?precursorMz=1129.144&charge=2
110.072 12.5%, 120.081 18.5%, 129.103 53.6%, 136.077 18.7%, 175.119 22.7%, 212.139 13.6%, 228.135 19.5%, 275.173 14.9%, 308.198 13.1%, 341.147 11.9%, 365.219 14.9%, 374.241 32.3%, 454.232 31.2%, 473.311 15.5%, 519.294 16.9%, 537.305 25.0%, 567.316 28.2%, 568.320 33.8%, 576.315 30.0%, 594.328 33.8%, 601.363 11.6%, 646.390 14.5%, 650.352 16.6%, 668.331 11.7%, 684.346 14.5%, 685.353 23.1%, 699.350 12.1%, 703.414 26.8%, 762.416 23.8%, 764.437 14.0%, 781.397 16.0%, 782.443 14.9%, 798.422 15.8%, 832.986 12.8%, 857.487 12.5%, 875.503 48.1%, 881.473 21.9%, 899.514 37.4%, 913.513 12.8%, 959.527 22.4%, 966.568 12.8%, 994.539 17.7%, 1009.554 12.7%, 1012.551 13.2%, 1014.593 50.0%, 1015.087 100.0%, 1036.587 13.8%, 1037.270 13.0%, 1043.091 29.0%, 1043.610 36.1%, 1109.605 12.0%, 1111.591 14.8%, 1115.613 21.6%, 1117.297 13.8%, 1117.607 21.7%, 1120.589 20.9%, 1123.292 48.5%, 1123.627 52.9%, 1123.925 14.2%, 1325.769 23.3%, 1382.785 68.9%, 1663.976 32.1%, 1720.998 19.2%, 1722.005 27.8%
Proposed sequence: TAGPPLGPAIGPLGVNIMQVVQK
Match probability: 99%
Modifications: none
Explained intensity: 47%
From protein: Large ribosomal subunit protein uL11 (rpl11, P62445)
Location: 16-38
Organism: Methanococcus maripaludis
Cleavage: one end was not made by the enzyme
Residues the ladder does not order: T1-A2, P4-L6, P8-A9, P12-V15, N16-M18, Q22-K23
Identified fragments:
129.103,y1-H2O
275.173,y2
308.198,PPL internal
365.219,GPPL internal
374.241,y3
473.311,y4
519.294,b6-H2O
537.305,b6
576.315,b7-H2O
594.328,b7
601.363,y5
762.416,b9
857.487,b10-H2O
875.503,b10
959.527,y8
1014.593,y20²⁺
1015.087,y20²⁺ iso1
1043.091,y21²⁺
1325.769,y12
1382.785,y13
1663.976,y16
1720.998,y17
1722.005,y17 iso1

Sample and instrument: Species in the dataset: Nitratidesulfovibrio vulgaris str. Hildenborough and Methanococcus maripaludis S2. Experimental condition: treatment: monoculture; material: whole cells; medium: CCMA medium, anaerobic, 37 °C; time: stationary phase. Proteolysis was carried out with trypsin. These are HCD spectra acquired on Orbitrap Exploris 480.